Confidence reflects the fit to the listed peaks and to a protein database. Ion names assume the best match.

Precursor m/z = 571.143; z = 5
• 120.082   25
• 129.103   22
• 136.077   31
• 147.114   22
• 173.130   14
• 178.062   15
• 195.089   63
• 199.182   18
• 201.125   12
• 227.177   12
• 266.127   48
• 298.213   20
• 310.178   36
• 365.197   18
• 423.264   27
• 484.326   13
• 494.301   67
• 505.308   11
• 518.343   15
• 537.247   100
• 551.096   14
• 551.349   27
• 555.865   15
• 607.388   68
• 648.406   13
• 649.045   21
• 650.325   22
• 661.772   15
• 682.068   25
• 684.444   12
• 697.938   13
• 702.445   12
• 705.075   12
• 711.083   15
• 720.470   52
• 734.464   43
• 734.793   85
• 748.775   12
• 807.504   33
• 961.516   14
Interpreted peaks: 147.114 y1, 310.178 y2, 423.264 y3, 494.301 y4, 607.388 y5, 720.470 y6, 807.504 y7, 734.464 y20+++, 195.089 b2, 266.127 b3, 365.197 b4, 537.247 b6, 650.325 b7, 649.045 b19+++, 682.068 b20+++, 711.083 b21+++, 748.775 b22+++, 129.103 y1-H2O, 173.130 int. SL-CO, 199.182 int. LL-CO, 201.125 int. SL, 227.177 int. LL, 298.213 int. LLA, 120.082 F immonium, 136.077 Y immonium, 734.793 y20+++ iso1
Top candidate: GHAVGDIPGVRFKVVKVANVSLLALYK isolated at M+1 (confidence 90%)
PTMs: none; Share of listed intensity explained: 82%; Cleavages seen: 13 of 26; Source protein: Small ribosomal subunit protein uS12 (RPS23, P62266); Position in protein: 109-135; Species: Homo sapiens

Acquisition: Source species: Homo sapiens. Protein cleavage by trypsin. The peptide ions were fragmented by HCD.